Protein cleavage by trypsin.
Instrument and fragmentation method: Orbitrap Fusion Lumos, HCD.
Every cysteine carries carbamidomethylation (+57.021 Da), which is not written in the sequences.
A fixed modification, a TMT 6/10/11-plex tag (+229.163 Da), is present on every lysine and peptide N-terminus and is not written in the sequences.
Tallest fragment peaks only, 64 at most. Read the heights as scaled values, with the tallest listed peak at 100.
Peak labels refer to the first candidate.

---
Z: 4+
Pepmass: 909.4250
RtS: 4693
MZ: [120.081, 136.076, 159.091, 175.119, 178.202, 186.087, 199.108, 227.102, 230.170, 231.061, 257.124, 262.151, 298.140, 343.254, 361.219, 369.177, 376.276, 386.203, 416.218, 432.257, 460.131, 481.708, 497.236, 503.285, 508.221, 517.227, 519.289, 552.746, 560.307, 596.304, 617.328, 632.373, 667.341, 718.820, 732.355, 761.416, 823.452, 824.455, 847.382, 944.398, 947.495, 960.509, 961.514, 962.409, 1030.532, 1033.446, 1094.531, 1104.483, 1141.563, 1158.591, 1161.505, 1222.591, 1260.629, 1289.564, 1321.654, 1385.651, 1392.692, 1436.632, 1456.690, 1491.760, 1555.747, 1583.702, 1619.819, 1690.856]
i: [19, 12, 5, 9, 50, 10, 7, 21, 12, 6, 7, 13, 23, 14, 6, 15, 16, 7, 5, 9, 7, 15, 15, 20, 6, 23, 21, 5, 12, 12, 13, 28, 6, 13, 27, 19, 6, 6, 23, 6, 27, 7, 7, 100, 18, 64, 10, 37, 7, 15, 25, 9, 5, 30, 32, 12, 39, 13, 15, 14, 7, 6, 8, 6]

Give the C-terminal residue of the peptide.
Arginine, written R.

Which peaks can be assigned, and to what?
| m/z | ion |
|---|---|
| 175.119 | y1 |
| 262.151 | y2 |
| 361.219 | y3 |
| 432.257 | y4 |
| 519.289 | y5 |
| 632.373 | y6 |
| 761.416 | y7 |
| 947.495 | y8 |
| 1094.531 | y9 |
| 1222.591 | y10 |
| 1385.651 | y11 |
| 1456.690 | y12 |
| 1555.747 | y13 |
| 343.254 | b1 |
| 503.285 | b2 |
| 560.307 | b3 |
| 617.328 | b4 |
| 732.355 | b5 |
| 847.382 | b6 |
| 962.409 | b7 |
| 1033.446 | b8 |
| 1104.483 | b9 |
| 1161.505 | b10 |
| 1289.564 | b11 |
| 1436.632 | b12 |
| 1583.702 | b13 |
| 1030.532 | y9-CH4SO |
| 1158.591 | y10-CH4SO |
| 1321.654 | y11-CH4SO |
| 1392.692 | y12-CH4SO |
| 1491.760 | y13-CH4SO |
| 1619.819 | y14-CH4SO |
| 1690.856 | y15-CH4SO |
| 944.398 | b7-H2O |
| 186.087 | int(GQ) |
| 199.108 | int(PE-CO) |
| 227.102 | int(PE) |
| 231.061 | int(DD) |
| 257.124 | int(AGQ) |
| 298.140 | int(PEA) |
| 369.177 | int(PEAA) |
| 497.236 | int(PEAAQ) |
| 596.304 | int(PEAAQV) |
| 120.081 | imm F |
| 136.076 | imm Y |
| 159.091 | imm W |
| 230.170 | cleaved tag |

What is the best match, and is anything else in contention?
LCGGDDDAAGQFFPEAAQVAYQM[+15.9949]WELSAVSR 99%

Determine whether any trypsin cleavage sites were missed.
There are none.